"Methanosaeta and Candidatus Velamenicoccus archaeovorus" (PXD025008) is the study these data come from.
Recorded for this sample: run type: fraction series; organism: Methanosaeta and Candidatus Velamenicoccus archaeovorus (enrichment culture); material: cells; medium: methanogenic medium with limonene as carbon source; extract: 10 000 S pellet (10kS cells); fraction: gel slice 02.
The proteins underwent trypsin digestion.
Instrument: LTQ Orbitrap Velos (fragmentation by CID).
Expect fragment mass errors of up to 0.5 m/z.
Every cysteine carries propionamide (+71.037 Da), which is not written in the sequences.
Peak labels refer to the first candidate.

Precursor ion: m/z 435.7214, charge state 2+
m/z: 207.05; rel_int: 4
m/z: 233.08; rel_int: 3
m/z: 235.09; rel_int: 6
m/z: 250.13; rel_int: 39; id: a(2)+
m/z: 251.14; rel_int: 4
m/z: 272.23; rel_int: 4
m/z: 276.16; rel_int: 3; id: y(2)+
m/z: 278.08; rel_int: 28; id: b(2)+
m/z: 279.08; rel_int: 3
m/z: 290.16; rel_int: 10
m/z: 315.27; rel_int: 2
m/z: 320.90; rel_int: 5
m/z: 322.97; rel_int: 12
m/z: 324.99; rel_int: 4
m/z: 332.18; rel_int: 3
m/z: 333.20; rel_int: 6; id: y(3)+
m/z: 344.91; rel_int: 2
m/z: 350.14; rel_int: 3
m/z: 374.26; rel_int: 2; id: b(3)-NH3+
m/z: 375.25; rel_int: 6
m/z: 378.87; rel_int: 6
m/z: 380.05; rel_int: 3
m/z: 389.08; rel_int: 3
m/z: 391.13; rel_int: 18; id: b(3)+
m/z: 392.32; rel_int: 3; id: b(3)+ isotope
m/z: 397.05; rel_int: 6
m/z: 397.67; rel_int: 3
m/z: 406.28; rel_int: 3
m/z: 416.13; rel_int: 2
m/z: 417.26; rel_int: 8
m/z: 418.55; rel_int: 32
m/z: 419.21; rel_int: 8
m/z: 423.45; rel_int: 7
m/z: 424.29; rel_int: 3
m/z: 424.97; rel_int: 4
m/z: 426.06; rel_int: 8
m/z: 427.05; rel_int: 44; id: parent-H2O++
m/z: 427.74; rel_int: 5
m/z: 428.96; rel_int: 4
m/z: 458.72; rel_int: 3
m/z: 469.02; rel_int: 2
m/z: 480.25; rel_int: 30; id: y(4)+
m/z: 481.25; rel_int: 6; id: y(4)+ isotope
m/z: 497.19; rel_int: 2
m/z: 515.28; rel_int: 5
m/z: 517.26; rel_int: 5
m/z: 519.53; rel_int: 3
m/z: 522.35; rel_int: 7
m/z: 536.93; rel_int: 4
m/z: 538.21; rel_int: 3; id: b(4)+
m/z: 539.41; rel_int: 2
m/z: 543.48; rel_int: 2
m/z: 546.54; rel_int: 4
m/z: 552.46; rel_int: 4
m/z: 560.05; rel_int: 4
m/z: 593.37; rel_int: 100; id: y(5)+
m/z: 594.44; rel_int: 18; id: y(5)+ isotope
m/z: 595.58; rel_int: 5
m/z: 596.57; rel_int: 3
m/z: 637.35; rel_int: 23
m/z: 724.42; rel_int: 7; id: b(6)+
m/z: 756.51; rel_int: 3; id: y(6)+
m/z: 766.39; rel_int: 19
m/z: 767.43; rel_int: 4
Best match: NYIFGEK
Certainty: 0.99
Molecular formula: C41H59N9O12 | Theoretical neutral mass: 869.4283 Da | Mass error: -0.1 ppm | Share of listed intensity explained: 52% | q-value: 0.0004 | Measured neutral mass: 869.428 Da